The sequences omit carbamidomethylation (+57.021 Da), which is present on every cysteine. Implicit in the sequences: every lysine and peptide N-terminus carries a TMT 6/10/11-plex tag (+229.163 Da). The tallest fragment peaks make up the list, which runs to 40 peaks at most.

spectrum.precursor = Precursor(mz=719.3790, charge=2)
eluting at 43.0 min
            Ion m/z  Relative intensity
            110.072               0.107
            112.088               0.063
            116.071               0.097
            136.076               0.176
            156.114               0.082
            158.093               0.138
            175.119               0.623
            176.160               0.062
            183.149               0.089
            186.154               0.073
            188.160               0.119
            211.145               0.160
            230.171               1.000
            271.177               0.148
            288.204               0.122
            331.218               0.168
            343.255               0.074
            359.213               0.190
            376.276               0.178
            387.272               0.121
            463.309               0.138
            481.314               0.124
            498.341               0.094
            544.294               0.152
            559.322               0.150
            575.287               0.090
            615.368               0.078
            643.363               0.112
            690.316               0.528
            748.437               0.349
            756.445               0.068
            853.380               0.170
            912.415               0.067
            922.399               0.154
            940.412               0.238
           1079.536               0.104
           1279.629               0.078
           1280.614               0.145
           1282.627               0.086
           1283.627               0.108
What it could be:
- ESEDYSPLIR: secure, 99%
Modifications: only the fixed ones | Chemical formula: C60[13C]4H101N14[15N]O22 | Theoretical neutral mass: 1436.7350 Da | Precursor mass error: +5.9 ppm | Intensity explained: 70% | Bond coverage: 7 of 9 | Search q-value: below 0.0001 | Protein's organism: Mus musculus | Neutral mass: 1436.743 Da | Order not fixed by the main ion series: S2-E3, P7-L8
Peak assignments: y1 (175.12) | y2 (288.20) | y4 (498.34) | y6 (748.44) | y9 (1079.54) | b1 (359.21) | b3 (575.29) | b4 (690.32) | b5 (853.38) | b6 (940.41) | y1-17 (158.09) | y2-17 (271.18) | y4-17 (481.31) | b6-18 (922.40) | a1 (331.22) | a6 (912.42) | internal-PL-28 (183.15) | internal-PL (211.15) | immonium R-17 (112.09) | immonium Y (136.08) | intact tag (230.17)

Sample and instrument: Sample organism: Mus musculus. Recorded for this sample: material: skeletal muscle. Protease: trypsin. Which instrument? Q Exactive HF.